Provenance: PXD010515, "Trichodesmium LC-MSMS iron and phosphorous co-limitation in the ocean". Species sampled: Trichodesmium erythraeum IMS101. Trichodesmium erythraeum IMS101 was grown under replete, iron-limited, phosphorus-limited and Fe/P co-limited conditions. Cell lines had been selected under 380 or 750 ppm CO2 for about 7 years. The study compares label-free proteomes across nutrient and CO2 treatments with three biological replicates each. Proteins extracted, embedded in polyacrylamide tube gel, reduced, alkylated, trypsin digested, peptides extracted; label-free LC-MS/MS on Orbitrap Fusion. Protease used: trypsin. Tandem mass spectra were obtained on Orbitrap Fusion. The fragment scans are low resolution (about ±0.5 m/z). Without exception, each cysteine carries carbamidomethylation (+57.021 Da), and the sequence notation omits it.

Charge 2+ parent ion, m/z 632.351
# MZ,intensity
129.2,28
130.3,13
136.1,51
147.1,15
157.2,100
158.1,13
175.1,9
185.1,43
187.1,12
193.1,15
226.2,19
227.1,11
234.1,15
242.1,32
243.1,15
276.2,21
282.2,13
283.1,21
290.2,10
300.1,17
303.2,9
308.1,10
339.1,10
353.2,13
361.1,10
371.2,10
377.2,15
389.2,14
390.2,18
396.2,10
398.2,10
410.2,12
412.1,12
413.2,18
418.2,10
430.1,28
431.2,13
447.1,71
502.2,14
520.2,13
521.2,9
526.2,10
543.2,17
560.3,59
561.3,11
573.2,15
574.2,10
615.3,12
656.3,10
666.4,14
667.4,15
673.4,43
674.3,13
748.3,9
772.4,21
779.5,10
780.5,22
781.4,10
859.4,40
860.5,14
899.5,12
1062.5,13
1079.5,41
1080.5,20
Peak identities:
- 136.1: imm(Y)
- 157.2: a2
- 185.1: b2
- 242.1: b3
- 276.2: y2
- 377.2: a4
- 390.2: y3
- 430.1: y4-17 or y8^2+
- 447.1: y4
- 560.3: y5
- 561.3: y5 13C
- 573.2: b6-18
- 656.3: y6-17
- 673.4: y6
- 674.3: y6 13C
- 772.4: y7
- 859.4: y8
- 860.5: y8 13C
- 1079.5: y10
- 1080.5: y10 13C
Putative peptide: ALGYSVLIGNKE - 0.99
PTMs: none; Monoisotopic mass: 1262.6871 Da; Intensity explained: 53%; Backbone bonds with an ion: 9 of 11; From protein: Tryptophan--tRNA ligase (trpS, Q10VR7); Observed mass: 1262.687 Da; Order taken from the database: A1-L2, K11-E12